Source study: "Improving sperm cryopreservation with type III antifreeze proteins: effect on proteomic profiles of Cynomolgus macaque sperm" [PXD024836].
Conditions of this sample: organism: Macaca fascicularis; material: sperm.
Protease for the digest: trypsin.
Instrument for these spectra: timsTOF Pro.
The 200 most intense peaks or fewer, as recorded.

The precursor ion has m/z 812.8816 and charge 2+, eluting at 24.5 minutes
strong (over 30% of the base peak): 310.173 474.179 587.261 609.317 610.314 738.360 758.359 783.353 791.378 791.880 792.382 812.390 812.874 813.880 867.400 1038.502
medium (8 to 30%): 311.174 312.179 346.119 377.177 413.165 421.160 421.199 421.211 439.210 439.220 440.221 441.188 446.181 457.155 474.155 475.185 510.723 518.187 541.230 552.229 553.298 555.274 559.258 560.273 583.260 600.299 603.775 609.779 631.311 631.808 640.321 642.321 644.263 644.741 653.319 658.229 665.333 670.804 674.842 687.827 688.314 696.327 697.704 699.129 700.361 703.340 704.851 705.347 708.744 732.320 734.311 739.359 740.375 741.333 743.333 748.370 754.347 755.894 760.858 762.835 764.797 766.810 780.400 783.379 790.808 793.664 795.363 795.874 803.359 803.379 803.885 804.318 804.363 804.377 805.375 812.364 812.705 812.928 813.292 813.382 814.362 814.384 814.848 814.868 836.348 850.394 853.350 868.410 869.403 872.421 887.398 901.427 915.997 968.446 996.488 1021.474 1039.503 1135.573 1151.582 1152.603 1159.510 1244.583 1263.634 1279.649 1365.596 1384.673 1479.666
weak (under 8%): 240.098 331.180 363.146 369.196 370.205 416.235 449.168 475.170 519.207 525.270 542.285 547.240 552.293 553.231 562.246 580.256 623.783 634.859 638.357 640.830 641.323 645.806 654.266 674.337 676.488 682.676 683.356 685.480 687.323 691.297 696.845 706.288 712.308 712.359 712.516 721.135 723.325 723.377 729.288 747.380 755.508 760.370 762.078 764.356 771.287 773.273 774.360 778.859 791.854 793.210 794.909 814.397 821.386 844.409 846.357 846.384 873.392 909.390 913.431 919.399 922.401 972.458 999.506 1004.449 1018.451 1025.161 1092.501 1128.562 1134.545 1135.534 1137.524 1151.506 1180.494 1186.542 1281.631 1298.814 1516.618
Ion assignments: 310.173 y2 +YK, 439.220 y3 +E, 552.293 y4 +I, 609.317 y5 +G, 738.360 y6 +E, 867.400 y7 +E, 1038.502 y8 +K(carb), 1151.582 y9 +L, 1279.649 y10 +Q, 640.321 y10²⁺, 704.851 y11²⁺ +E, 346.119 b3 +SEE, 474.179 b4 +Q, 587.261 b5 +L, 758.359 b6 +K(carb), 887.398 b7 +E, 1186.542 b10 +EGI, 421.211 y3-H2O, 1021.474 y8-NH3, 1134.545 y9-NH3, 631.311 y10-H2O²⁺, 696.327 y11-NH3²⁺, 760.370 y12-H2O²⁺, 760.858 y12-NH3²⁺, 457.155 b4-NH3, 741.333 b6-NH3, 869.403 b7-H2O, 446.181 a4, 804.363 precursor-NH3²⁺, 812.874 precursor²⁺, 542.285 internal-EQLK(carb), 311.174 y2 13C, 475.185 b4 13C, 631.808 y10-H2O²⁺ 13C, 739.359 y6 13C, 813.382 precursor²⁺ 13C, 813.880 precursor²⁺ 13C2, 814.384 precursor²⁺ 13C3, 868.410 y7 13C, 1039.503 y8 13C
Hits: {"SEEQLK(carb)EEGIEYK": "very likely"}
Mods: carbamylation on K6; Molecular formula: C69H109N17O28; Precursor error: -8.7 ppm; Share of listed intensity explained: 36%; Bond coverage: 10 of 12; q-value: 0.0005; Precursor neutral mass: 1623.749 Da; Stretches of unproven order: S1-E2, Y12-K13